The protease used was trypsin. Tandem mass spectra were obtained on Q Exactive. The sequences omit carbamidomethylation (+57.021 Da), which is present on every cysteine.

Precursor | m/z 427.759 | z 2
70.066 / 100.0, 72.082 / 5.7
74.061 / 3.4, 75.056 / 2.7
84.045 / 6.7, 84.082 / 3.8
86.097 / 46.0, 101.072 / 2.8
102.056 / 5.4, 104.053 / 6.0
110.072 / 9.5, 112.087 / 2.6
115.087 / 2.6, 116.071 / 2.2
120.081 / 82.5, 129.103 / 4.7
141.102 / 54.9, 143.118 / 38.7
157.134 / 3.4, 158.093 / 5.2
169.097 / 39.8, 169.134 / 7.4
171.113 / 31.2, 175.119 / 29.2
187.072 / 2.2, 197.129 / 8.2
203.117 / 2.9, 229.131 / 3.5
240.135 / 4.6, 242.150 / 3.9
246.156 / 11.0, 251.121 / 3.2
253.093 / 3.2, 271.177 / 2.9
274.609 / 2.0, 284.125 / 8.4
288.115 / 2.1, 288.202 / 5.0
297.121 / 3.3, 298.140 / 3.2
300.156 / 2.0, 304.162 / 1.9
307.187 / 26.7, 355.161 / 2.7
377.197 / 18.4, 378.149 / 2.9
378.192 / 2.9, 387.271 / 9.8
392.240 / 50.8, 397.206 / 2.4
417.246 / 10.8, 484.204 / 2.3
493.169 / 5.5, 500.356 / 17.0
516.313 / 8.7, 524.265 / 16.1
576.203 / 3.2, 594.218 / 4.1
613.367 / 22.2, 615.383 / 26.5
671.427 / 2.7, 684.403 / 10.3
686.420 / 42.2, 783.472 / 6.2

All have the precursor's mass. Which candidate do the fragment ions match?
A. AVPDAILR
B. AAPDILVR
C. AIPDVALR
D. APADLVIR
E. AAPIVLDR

Final answer: D, APADLVIR.

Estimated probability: 0.99
Matched peaks: y1 +R at 175.119, y2 +I at 288.202, y3 +V at 387.271, y4 +L at 500.356, y5 +D at 615.383, y6 +A at 686.420, y7 +P at 783.472, y7++ at 392.240, b2 +AP at 169.097, b3 +A at 240.135, b4 +D at 355.161, y1-NH3 at 158.093, y2-NH3 at 271.177, a2 at 141.102, int AD at 187.072, int PAD at 284.125, int ADL at 300.156, int PADL at 397.206, imm P at 70.066, imm V at 72.082, imm L/I at 86.097, imm R-NH3 at 112.087